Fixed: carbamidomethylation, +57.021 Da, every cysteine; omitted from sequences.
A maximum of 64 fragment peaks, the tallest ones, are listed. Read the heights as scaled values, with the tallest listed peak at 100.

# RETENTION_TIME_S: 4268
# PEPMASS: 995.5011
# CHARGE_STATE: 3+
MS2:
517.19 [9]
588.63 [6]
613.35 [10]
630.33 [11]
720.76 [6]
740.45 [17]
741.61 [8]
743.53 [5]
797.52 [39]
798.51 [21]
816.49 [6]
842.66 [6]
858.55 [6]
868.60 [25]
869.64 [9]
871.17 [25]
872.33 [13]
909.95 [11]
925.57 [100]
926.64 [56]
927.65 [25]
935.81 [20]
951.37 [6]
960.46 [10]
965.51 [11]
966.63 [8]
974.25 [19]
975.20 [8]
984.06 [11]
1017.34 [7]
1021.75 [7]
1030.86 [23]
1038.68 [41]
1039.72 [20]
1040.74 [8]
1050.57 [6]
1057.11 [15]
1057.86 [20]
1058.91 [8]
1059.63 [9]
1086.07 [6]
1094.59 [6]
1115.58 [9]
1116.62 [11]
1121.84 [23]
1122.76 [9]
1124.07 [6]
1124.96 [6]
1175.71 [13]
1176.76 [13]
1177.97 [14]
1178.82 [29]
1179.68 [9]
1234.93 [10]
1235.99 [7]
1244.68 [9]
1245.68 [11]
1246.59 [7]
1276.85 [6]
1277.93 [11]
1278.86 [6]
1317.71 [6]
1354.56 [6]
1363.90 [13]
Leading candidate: CVEQIIEKDEGPFYTHLGAGPNVAAIR
Confidence: near certain
PTMs: only the fixed ones | Theoretical neutral mass: 2983.4862 Da | Precursor error: -1.6 ppm | Matched intensity: 62% | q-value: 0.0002 | Protein: Methylcytosine dioxygenase TET2 (TET2, Q6N021) | Protein positions: 1135-1161 | Residues whose order the peaks leave open: C1-Q4, K8-D9, P12-Y14, P21-R27
Marked peaks:
740.45,y7
797.52,y8
868.60,y9
925.57,y10
1038.68,y11
1175.71,y12
1276.85,y13
842.66,y16++
871.17,y17++
935.81,y18++
1057.11,y20++
1121.84,y21++
1234.93,y23++
517.19,b4
630.33,b5
743.53,b6
1115.58,b9
1244.68,b10
974.25,b16++
1030.86,b17++
1094.59,b19++
984.06,y19-H2O++
613.35,b5-NH3
741.61,y7 M+1
798.51,y8 M+1
869.64,y9 M+1
926.64,y10 M+1
1039.72,y11 M+1

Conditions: Digestion was done with trypsin. Peptides were fragmented with CID and the spectra were recorded on LTQ Orbitrap Elite. Fragment tolerance: 0.5 m/z.